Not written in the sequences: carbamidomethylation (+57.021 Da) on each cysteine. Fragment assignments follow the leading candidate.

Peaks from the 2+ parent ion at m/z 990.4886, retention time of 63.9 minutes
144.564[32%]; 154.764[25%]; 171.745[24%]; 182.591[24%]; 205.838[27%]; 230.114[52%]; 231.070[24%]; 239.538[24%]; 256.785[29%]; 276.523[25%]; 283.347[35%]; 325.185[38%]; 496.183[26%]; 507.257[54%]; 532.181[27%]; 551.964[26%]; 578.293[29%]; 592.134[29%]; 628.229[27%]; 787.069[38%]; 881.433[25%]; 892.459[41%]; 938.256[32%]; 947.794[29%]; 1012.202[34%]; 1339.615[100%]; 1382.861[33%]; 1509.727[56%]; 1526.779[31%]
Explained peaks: 230.114 [b3], 325.185 [b4-H2O], 507.257 [y4], 578.293 [y5], 881.433 [y8], 1339.615 [y12], 1509.727 [y14]
Candidate sequences:
1. AASLQGLSQQDTTTASLCK (probable, 90%)
Precursor error: -0.2 ppm; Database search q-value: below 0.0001; Protein match: Chromosome 17 open reading frame 75 (cunh17orf75, A0A8P4GJ25); Species: Dicentrarchus labrax; Precursor neutral mass: 1978.963 Da; Residues the ladder does not order: A1-S3, L4-Q5, G6-L7, S8-D11, S16-K19

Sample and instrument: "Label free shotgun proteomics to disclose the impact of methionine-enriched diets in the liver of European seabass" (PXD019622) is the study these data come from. The sample was obtained from Dicentrarchus labrax. Digestion enzyme: trypsin. Run on Q Exactive.